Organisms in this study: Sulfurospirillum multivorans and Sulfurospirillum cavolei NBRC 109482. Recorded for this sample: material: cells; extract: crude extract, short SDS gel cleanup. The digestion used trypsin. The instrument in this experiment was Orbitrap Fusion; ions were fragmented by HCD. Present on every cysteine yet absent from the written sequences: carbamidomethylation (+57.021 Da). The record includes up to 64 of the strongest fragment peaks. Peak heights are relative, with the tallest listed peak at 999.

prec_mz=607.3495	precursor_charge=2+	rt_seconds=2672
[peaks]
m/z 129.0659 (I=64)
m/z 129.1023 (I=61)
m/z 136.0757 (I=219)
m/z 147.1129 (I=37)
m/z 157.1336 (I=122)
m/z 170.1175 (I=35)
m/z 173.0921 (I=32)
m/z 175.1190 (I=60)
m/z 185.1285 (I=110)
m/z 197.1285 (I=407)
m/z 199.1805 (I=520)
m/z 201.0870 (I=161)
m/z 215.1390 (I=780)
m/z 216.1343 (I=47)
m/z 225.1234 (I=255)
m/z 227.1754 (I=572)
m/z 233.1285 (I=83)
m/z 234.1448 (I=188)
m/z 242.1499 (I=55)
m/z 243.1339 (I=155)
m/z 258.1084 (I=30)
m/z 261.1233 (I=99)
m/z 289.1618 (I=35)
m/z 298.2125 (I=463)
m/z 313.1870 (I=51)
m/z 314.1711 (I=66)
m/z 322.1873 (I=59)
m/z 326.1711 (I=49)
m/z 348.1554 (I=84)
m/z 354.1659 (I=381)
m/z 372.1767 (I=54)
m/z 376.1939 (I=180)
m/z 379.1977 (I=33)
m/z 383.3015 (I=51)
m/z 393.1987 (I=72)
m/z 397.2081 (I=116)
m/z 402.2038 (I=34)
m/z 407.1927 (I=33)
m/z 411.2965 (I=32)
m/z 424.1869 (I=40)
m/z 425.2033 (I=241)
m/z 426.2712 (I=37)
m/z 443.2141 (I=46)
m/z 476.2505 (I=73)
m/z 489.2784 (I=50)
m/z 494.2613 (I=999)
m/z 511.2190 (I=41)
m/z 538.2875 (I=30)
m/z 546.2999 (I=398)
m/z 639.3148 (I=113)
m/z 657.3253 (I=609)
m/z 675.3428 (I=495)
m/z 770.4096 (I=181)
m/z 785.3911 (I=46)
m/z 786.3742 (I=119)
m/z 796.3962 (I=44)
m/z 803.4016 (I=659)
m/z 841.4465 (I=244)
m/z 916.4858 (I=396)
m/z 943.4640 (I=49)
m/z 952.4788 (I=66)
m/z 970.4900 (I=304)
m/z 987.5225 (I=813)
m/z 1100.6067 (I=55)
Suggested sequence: LLALQEGISNR, probability 0.99
Mods: none | Formula: C52H92N16O17 | Mass error: +1.5 ppm | Explained intensity: 61% | Backbone bonds with an ion: 10 of 10 | Taxon: Sulfurospirillum multivorans | Residues the ladder does not order: none
Fragment annotation:
157.13,int. LA-28
175.12,y1
185.13,int. LA
199.18,a2
227.18,b2
242.15,int. LQ
258.11,int. QE
289.16,y2
298.21,b3
313.19,int. ALQ
376.19,y3
383.30,a4
393.20,y7-18(2+)
402.20,y7(2+)
411.30,b4
426.27,int. LALQ
489.28,y4
494.26,y9(2+)
546.30,y5
657.33,y6-18
675.34,y6
785.39,y7-18
786.37,y7-17
803.40,y7
916.49,y8
970.49,y9-17
987.52,y9
1100.61,y10
Probable co-eluting peptide: EIEAIYPYSK (2+, m/z 606.81): y1 147.11, y2 234.14, b2 243.13, b3 372.18, y3 397.21, b4 443.21, y6 770.41, y7 841.45